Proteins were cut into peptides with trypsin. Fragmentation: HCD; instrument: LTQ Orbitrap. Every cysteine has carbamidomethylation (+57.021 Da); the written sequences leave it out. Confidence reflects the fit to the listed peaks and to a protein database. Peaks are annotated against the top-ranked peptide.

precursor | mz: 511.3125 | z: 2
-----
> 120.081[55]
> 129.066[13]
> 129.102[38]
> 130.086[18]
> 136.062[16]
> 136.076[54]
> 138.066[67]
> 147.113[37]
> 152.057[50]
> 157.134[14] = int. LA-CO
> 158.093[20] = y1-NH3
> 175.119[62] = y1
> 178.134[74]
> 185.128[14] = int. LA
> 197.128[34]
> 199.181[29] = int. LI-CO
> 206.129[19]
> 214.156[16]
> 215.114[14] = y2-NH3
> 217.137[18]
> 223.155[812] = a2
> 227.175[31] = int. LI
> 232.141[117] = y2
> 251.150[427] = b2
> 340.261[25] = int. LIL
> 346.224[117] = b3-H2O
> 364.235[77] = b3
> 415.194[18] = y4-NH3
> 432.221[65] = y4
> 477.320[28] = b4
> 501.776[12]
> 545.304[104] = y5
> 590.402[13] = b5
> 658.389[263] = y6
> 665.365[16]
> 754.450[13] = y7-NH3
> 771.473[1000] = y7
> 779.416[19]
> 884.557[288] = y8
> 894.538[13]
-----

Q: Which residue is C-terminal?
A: R, that is, arginine.

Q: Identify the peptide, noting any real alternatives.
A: HLILLAEGR
ID confidence: 99%

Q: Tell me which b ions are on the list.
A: b2, b3, b4 and b5.

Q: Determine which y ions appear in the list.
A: y1, y2, y4, y5, y6, y7 and y8.